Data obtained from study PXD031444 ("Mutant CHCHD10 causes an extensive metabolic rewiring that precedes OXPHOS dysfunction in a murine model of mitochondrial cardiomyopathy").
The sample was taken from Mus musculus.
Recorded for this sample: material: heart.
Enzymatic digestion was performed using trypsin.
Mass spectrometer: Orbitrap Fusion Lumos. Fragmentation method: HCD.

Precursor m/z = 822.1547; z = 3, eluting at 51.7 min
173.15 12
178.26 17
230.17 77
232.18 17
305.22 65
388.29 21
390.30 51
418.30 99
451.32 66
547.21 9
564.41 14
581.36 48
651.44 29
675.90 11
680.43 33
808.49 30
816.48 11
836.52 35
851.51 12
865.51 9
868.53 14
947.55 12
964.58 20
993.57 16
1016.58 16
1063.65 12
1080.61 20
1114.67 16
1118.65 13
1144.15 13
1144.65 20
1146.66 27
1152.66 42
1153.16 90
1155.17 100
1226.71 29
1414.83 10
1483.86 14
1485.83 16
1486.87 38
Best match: [+304.2071]-LK[+304.2071]ENQEFVNFRK[+304.2071]
Reliability: very likely
PTMs: a TMTpro tag on the N-terminus, a TMTpro tag on K2 and a TMTpro tag on K12
Chemical formula: C94[13C]21H185N23[15N]6O29
Mass error: +0.1 ppm
Share of listed intensity explained: 29%
Cleavages seen: 4 of 11
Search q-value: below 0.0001
Organism: Mus musculus
Ions assigned:
m/z 451.32: y1
m/z 868.53: y4
m/z 1114.67: y6
m/z 418.30: b1
m/z 675.90: b6^2+
m/z 851.51: y4-17
m/z 390.30: a1
m/z 816.48: p-17^3+
m/z 305.22: cleaved tag
Probably co-isolated: [+304.2071]-IYVQGQSLK[+304.2071], 2+, precursor 822.50. Ions: y2 564.41, b2 581.36, y3 651.44, b3 680.43, b4 808.49, y5 836.52, b5 865.51, y6 964.58, b6 993.57, y7 1063.65, b7 1080.61, y8 1226.71